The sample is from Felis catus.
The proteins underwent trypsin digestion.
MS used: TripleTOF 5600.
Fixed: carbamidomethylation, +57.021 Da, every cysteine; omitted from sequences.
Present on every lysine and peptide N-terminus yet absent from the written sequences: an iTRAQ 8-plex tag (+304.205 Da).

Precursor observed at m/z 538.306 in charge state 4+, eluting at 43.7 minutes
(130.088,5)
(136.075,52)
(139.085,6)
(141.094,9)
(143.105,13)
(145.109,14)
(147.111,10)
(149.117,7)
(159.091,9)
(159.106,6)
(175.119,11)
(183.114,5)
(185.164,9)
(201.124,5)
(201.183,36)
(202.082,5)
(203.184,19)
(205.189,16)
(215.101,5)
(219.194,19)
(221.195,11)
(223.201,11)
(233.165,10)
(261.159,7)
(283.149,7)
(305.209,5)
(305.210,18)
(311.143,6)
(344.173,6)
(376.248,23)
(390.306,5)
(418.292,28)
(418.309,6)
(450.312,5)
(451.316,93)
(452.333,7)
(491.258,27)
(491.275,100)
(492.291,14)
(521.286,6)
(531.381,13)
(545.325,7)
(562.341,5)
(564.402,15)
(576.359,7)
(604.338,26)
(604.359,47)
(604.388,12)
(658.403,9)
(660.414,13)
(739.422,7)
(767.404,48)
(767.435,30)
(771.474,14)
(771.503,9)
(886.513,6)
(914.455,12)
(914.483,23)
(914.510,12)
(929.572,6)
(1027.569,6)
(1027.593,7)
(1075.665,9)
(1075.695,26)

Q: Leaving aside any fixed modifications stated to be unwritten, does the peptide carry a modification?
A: None.

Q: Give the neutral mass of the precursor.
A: 2149.195 Da, i.e. (m/z − 1.00728) × 4.

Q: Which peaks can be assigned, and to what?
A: 136.075 -> imm(Y), 305.210 -> whole tag, 376.248 -> b1, 451.316 -> y1, 491.275 -> b2, 564.402 -> y2, 576.359 -> a3, 604.359 -> b3, 914.483 -> b5, 1027.569 -> b6

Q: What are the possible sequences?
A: ADIYFLVDGSSNIK
Confidence: good, 90%

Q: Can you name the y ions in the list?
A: y1 and y2.

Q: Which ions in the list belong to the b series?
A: b1, b2, b3, b5 and b6.

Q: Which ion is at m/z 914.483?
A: m/z 914.483 is due to b5, that is, the first 5 residues (ADIYF), charge 1+.

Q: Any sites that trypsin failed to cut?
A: No, none.